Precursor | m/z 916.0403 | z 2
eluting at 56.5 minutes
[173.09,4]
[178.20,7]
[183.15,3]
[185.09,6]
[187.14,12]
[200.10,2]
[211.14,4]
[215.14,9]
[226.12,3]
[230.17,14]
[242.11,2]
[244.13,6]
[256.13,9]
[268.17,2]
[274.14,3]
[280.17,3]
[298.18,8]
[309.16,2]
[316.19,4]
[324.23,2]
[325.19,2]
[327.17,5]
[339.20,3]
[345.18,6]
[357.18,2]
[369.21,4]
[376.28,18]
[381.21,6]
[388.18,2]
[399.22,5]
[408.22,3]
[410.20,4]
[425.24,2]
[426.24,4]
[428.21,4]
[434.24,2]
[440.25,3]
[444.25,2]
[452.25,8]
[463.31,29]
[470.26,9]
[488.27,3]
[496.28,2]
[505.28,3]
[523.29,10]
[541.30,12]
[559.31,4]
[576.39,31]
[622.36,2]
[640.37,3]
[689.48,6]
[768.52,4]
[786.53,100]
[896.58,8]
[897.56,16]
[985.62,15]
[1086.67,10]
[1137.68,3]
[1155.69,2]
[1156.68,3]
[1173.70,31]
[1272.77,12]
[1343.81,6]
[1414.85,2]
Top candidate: TLTTAAVSTAQPILSK[TMT6plex] (confident, 99%)
Chemical formula: C78[13C]4H144N19[15N]O26
Theoretical neutral mass: 1830.0665 Da
Backbone bonds with an ion: 13 of 15
Protein match: Perilipin-3 (Plin3, Q9DBG5)
Residues: 69-84
Peak assignments:
TA internal	173.09
PI-CO internal	183.15
a2	187.14
AQ internal	200.10
PI internal	211.14
b2	215.14
QP internal	226.12
tag ion	230.17
TAA internal	244.13
TTA-H2O internal	256.13
TTA internal	274.14
b3-H2O	298.18
b3	316.19
PIL internal	324.23
QPI internal	339.20
TTAA internal	345.18
y1	376.28
STAQ internal	388.18
b4-H2O	399.22
y2	463.31
b5-H2O	470.26
b5	488.27
b6-H2O	541.30
b6	559.31
y3	576.39
b7-H2O	640.37
y4	689.48
y5-H2O	768.52
y5	786.53
y6-H2O	896.58
y6-NH3	897.56
y7	985.62
y8	1086.67
y9-H2O	1155.69
y9-NH3	1156.68
y9	1173.70
y10	1272.77
y11	1343.81
y12	1414.85

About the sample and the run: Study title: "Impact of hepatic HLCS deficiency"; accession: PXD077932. The sample is from Mus musculus. Recorded for this sample: run type: fraction series; material: liver; genotype: Hlcs floxed; time: 24 h fasted; tmt mix: eGFP-injected control and iCre-injected Hlcs liver knockout; fraction: 3. Proteolytic enzyme: trypsin. Acquisition: HCD on Orbitrap Fusion Lumos.